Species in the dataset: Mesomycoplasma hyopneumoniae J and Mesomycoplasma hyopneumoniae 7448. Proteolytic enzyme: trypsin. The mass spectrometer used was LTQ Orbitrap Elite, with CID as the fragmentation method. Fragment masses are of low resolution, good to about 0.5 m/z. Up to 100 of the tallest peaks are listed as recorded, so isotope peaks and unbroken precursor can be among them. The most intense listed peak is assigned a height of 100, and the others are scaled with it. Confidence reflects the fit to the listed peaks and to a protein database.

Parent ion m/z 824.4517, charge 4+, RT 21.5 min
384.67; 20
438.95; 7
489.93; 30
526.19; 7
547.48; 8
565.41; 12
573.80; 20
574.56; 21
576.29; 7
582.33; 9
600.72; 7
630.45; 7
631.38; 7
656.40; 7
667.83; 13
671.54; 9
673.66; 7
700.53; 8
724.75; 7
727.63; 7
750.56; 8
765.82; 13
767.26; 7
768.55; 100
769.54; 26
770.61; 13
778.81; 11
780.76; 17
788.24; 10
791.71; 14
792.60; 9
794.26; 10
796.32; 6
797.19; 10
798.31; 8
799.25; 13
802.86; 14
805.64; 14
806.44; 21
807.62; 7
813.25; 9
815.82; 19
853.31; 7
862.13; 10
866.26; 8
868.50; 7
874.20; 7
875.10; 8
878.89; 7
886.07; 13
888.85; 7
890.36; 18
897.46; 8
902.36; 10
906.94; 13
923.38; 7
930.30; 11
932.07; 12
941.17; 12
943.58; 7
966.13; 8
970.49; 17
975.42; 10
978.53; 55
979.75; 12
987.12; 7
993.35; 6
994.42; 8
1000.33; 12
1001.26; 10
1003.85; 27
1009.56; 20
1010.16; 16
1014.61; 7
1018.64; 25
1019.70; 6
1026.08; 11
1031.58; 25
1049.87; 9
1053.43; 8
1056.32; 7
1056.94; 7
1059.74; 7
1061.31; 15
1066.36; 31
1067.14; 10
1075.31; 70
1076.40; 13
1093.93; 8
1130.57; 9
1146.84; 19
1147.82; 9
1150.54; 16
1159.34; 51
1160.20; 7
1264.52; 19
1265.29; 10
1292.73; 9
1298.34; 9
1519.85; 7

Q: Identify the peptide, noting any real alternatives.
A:
1. SAQTSAEKVEVSSSQAEKTSIPAPIPPKLEGK: 0.99

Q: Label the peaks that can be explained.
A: y9^2+ = 489.93, y5 = 574.56, y12^2+ = 630.45, y6 = 671.54, y14^2+ = 724.75, y7-H2O = 750.56, y7 = 768.55, y7 isotope = 769.54, b24^3+ = 805.64, y16^2+ = 853.31, y17^2+ = 888.85, y27^3+ = 941.17, b19-H2O^2+ = 966.13, b19^2+ = 975.42, y9 = 978.53, y29^3+ = 1003.85, b20-H2O^2+ = 1009.56, b10-NH3 = 1014.61, b20^2+ = 1018.64, b10 = 1031.58, y10 = 1049.87, b21-H2O^2+ = 1066.36, b21^2+ = 1075.31, b11 = 1130.57, y11 = 1146.84, y11 isotope = 1147.82, b23^2+ = 1159.34, b25^2+ = 1264.52, b15 = 1519.85

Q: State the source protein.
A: Dihydrolipoamide acetyltransferase (pdhC, Q4A7L7, Mesomycoplasma hyopneumoniae), residues 45 to 76.

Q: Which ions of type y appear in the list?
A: y5, y6, y7, y9, y10, y11, y12, y14, y16, y17, y27 and y29.

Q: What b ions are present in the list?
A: b10, b11, b15, b19, b20, b21, b23, b24 and b25.

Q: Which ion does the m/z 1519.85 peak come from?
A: mz=1519.85; ion=b15; description=the first 15 residues (SAQTSAEKVEVSSSQ), charge 1+